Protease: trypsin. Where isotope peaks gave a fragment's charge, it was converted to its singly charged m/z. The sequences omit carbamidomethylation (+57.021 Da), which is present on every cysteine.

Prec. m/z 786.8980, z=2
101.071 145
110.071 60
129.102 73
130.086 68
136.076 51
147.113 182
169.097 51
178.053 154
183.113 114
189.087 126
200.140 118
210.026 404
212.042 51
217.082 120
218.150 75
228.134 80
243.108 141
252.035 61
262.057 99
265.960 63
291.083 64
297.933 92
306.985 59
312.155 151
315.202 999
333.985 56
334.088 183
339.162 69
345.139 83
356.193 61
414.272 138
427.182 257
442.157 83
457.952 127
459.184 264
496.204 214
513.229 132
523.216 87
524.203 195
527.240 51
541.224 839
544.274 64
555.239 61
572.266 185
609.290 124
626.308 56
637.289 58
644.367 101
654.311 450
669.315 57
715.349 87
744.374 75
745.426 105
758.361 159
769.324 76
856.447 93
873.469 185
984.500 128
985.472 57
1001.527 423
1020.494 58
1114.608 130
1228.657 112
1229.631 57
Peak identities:
147.113 → y1 +K
218.150 → y2 +A
315.202 → y3 +P
414.272 → y4 +V
644.367 → y6 +TE
873.469 → y8 +QT
1001.527 → y9 +Q
1114.608 → y10 +I
1228.657 → y11 +N
217.082 → b2 +SE
345.139 → b3 +Q
459.184 → b4 +N
572.266 → b5 +I
129.102 → y1-H2O
130.086 → y1-NH3
200.140 → y2-H2O
856.447 → y8-NH3
984.500 → y9-NH3
442.157 → b4-NH3
555.239 → b5-NH3
189.087 → a2
544.274 → a5
356.193 → internal QNI
101.071 → Imm-Q
Best match: SEQNIQQTTEVPAK
Match probability: 99%
Other contenders: none in contention
Formula: C65H109N19O26; Error: +1.5 ppm; Explained intensity: 43%; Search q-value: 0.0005; Measured neutral mass: 1571.781 Da